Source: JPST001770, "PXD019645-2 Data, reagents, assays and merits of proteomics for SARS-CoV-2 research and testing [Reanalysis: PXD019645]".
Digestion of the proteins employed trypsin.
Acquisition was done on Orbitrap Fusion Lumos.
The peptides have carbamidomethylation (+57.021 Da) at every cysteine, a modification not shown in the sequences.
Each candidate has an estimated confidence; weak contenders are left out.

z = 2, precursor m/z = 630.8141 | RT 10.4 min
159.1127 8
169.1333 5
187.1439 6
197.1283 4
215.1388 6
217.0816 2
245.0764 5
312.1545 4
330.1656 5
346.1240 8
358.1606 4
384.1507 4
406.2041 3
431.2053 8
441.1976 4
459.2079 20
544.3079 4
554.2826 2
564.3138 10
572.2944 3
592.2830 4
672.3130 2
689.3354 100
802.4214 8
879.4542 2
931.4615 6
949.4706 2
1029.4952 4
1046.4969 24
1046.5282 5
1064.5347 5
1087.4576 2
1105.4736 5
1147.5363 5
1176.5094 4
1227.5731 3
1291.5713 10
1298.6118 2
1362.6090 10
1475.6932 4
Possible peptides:
  LTDEIPWGSSR - 99%
Modifications: none
Formula: C55H85N15O19
Intensity explained: 70%
Explained peaks:
187.1439,a2
197.1283,b2-H2O
215.1388,b2
217.0816,int. TD
245.0764,int. DE
312.1545,b3-H2O
330.1656,b3
346.1240,int. TDE
358.1606,int. DEI
406.2041,y4
441.1976,b4-H2O
459.2079,b4
554.2826,b5-H2O
572.2944,b5
592.2830,y5
672.3130,y6-NH3
689.3354,y6
802.4214,y7
931.4615,y8
1046.4969,y9
1147.5363,y10